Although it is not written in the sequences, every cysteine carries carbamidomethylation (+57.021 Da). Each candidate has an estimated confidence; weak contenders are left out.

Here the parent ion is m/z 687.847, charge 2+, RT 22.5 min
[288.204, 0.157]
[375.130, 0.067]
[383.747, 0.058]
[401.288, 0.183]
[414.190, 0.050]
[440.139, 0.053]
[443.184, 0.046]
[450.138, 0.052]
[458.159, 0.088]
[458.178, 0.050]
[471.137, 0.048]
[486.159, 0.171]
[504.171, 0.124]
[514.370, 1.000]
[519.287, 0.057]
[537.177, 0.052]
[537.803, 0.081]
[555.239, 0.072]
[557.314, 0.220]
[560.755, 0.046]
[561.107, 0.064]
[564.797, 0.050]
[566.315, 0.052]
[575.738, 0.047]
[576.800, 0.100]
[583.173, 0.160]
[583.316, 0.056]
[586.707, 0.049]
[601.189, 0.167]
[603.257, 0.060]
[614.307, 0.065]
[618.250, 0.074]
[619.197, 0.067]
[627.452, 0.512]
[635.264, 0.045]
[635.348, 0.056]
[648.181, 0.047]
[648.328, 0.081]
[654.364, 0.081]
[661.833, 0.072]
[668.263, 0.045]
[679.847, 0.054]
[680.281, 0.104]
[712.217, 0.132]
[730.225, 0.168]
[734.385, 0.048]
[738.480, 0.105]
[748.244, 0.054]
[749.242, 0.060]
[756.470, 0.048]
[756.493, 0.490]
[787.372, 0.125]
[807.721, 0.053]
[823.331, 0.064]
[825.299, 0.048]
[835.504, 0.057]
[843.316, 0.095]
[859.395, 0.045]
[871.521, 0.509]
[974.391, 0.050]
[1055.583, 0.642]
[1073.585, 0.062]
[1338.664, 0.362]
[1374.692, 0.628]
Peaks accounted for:
m/z 288.204: y2 +LR
m/z 401.288: y3 +L
m/z 514.370: y4 +L
m/z 627.452: y5 +I
m/z 756.493: y6 +E
m/z 871.521: y7 +D
m/z 1073.585: y8 +W[Oxidation]
m/z 504.171: b4
m/z 619.197: b5 +D
m/z 748.244: b6 +E
m/z 974.391: b8 +IL
m/z 738.480: y6-H2O
m/z 1055.583: y8-H2O
m/z 486.159: b4-H2O
m/z 601.189: b5-H2O
m/z 730.225: b6-H2O
m/z 843.316: b7-H2O
m/z 1374.692: p
m/z 375.130: internal DGW[Oxidation]
Best candidate: EDGW[Oxidation]DEILLLR [90%]
PTMs: oxidation on W4 | Bonds covered: 7 of 10 | Observed mass: 1373.679 Da

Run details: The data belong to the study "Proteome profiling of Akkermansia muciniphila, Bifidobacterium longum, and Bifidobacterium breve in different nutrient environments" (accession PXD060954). Organism of origin: Akkermansia muciniphila ATCC BAA-835. Protease: trypsin. Spectra were acquired on timsTOF Pro.